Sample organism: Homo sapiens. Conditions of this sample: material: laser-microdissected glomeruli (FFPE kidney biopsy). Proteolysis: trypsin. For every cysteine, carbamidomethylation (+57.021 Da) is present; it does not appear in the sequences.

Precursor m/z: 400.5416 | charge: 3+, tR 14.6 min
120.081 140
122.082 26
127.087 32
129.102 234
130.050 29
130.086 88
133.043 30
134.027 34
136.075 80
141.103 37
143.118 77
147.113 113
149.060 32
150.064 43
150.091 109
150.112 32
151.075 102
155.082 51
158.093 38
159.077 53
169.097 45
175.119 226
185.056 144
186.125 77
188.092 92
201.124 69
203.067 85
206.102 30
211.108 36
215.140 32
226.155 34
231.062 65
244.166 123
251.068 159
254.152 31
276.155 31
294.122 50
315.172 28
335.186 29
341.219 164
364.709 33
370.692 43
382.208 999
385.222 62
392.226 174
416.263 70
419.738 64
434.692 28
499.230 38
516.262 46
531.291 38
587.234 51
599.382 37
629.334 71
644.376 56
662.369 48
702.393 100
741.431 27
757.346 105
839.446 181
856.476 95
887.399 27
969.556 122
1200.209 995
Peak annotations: [(147.113, "y1"), (244.166, "y2"), (341.219, "y3"), (364.709, "y6(2+)"), (856.476, "y7"), (969.556, "y8"), (231.062, "b2"), (129.102, "y1-H2O"), (130.086, "y1-NH3"), (226.155, "y2-H2O"), (839.446, "y7-NH3"), (203.067, "a2")]
Candidate peptides:
1. DDIQK[Methyl]MNPPK	moderate
Observed mass: 1198.603 Da